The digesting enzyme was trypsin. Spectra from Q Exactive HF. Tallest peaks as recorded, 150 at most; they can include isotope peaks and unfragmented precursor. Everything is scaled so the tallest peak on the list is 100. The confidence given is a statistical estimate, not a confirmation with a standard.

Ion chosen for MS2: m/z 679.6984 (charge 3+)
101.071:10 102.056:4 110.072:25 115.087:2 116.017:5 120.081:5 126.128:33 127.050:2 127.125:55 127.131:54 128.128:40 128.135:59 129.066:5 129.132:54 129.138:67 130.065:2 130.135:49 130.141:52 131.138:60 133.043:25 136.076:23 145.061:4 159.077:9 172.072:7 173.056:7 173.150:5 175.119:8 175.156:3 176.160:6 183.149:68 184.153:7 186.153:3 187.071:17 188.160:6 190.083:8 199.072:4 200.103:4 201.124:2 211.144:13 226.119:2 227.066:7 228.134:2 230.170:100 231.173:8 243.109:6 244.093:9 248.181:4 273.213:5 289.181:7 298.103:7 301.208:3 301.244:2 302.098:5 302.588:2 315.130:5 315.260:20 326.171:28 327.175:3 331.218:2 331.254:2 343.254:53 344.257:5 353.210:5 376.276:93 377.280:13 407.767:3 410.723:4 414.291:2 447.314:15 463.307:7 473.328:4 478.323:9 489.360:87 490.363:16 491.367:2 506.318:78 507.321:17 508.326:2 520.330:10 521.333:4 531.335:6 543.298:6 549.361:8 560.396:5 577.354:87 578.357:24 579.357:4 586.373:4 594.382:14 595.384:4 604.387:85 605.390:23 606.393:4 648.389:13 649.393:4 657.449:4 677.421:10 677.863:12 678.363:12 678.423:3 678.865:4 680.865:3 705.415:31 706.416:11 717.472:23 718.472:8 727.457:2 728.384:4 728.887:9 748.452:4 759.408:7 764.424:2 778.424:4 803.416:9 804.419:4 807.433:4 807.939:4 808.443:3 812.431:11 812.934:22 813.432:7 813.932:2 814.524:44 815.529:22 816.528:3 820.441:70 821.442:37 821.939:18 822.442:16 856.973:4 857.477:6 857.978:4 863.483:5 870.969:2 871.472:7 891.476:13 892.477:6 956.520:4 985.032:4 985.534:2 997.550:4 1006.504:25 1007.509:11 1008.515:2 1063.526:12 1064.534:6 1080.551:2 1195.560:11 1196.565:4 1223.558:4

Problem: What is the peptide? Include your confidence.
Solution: [TMT6plex]-LYAQDADGC[Carbamidomethyl]PIDIK[TMT6plex] (very high, 99%)

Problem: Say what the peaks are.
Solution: 376.28 y1, 489.36 y2, 604.39 y3, 717.47 y4, 814.52 y5, 407.77 y5++, 343.25 b1, 506.32 b2, 577.35 b3, 705.42 b4, 820.44 b5, 891.48 b6, 1006.50 b7, 1063.53 b8, 1223.56 b9, 586.37 y3-H2O, 803.42 b5-NH3, 315.26 a1, 478.32 a2, 549.36 a3, 677.42 a4, 863.48 a6, 1195.56 a9, 145.06 internal DG-CO, 159.08 internal DA-CO, 173.06 internal DG, 183.15 internal PI-CO, 187.07 internal DA, 200.10 internal AQ, 211.14 internal PI, 244.09 internal QD, 302.10 internal DAD, 315.13 internal AQD, 326.17 internal PID, 101.07 imm. Q, 133.04 imm. C(cam), 136.08 imm. Y, 230.17 tag ion, 126.13 tag reporter, 127.13 tag reporter, 127.13 tag reporter, 128.13 tag reporter, 128.14 tag reporter, 129.13 tag reporter, 129.14 tag reporter, 130.14 tag reporter, 130.14 tag reporter, 131.14 tag reporter, 184.15 internal PI-CO iso1, 231.17 tag ion iso1, 327.18 internal PID iso1, 344.26 b1 iso1, 377.28 y1 iso1, 490.36 y2 iso1, 491.37 y2 iso2, 507.32 b2 iso1, 508.33 b2 iso2, 578.36 b3 iso1, 579.36 b3 iso2, 605.39 y3 iso1, 606.39 y3 iso2, 678.42 a4 iso1, 706.42 b4 iso1, 718.47 y4 iso1, 804.42 b5-NH3 iso1, 815.53 y5 iso1, 816.53 y5 iso2, 821.44 b5 iso1, 822.44 b5 iso2, 892.48 b6 iso1, 1007.51 b7 iso1, 1008.52 b7 iso2, 1064.53 b8 iso1, 1196.57 a9 iso1